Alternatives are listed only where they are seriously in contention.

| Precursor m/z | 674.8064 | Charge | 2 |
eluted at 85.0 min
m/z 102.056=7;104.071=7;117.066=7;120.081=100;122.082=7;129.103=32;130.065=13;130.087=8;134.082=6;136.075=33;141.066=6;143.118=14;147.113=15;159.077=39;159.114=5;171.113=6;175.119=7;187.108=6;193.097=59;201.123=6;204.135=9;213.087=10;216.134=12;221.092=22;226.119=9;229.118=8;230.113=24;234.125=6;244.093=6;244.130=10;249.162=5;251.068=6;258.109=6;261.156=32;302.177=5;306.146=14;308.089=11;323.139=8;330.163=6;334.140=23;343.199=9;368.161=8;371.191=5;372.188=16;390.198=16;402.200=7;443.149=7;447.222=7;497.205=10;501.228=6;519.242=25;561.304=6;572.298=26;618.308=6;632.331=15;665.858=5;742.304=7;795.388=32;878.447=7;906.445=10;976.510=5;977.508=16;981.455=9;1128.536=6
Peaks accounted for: immonium F 120.081, a2+ 193.097, immonium Y 136.075, y6+ 795.388, y1-H2O+ 129.103, y2+ 261.156, y4+ 519.242, FE[+57.0215] internal 334.140, b2+ 221.092, y3+ 390.198, y3-H2O+ 372.188, y1+ 147.113, y5+ 632.331, FE[+57.0215]-CO internal 306.146, YFE[+57.0215] internal 497.205, y2-NH3+ 244.130, y7+ 981.455, b3+ 368.161, y1-NH3+ 130.087, immonium E 102.056, EN internal 244.093, y4-H2O+ 501.228
Hits:
- GYFE[+57.0215]YIEENK (confidence 75%)
- anything else (confidence 25%)
Measured neutral mass: 1347.598 Da

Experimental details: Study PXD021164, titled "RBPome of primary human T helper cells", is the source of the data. The sample is from Homo sapiens. Protein cleavage by trypsin. Instrument and fragmentation method: Q Exactive HF, HCD.